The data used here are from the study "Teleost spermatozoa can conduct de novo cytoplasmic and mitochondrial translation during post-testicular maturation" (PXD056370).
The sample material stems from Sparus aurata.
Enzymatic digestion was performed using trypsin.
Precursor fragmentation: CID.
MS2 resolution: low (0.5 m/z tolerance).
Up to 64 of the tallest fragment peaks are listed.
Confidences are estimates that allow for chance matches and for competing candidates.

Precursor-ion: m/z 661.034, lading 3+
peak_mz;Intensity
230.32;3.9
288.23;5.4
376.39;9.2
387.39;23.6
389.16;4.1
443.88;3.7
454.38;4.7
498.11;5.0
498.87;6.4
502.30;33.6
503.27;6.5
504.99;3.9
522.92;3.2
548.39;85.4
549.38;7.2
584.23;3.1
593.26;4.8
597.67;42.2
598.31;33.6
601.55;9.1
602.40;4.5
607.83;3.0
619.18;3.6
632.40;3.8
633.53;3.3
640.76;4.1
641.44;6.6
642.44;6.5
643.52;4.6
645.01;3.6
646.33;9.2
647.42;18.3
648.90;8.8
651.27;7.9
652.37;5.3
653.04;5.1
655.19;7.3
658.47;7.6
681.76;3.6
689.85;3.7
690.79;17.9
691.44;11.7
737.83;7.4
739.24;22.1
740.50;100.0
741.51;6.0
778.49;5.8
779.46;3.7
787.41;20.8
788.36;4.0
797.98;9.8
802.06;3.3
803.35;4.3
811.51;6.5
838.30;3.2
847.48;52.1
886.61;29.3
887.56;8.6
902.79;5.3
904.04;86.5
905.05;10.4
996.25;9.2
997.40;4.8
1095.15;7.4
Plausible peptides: {"[+229.1629]-TYVAFGQVVEGVDVLR": "99%"}
Formula: C88[13C]4H146N21[15N]O26 | Calculated mass: 1980.0883 Da | Matched intensity: 67% | Cleavages seen: 10 of 15 | Protein's organism: Sparus aurata | Neutral mass: 1980.080 Da
Peak identities:
| m/z | ion |
|---|---|
| 288.23 | y_2 +LR |
| 387.39 | y_3 +V |
| 502.30 | y_4 +D |
| 601.55 | y_5 +V |
| 658.47 | y_6 +G |
| 787.41 | y_7 +E |
| 886.61 | y_8 +V |
| 443.88 | y_8++ |
| 593.26 | b_3 +[+229.1629]-TYV |
| 811.51 | b_5 +AF |
| 548.39 | b_8++ +GQV |
| 597.67 | b_9++ +V |
| 690.79 | b_11++ +EG |
| 740.50 | b_12++ +V |
| 797.98 | b_13++ +D |
| 847.48 | b_14++ +V |
| 904.04 | b_15++ +L |
| 641.44 | y_6-NH3 |
| 646.33 | b_4-H2O |
| 503.27 | y_4 isotope |
| 602.40 | y_5 isotope |
| 788.36 | y_7 isotope |
| 887.56 | y_8 isotope |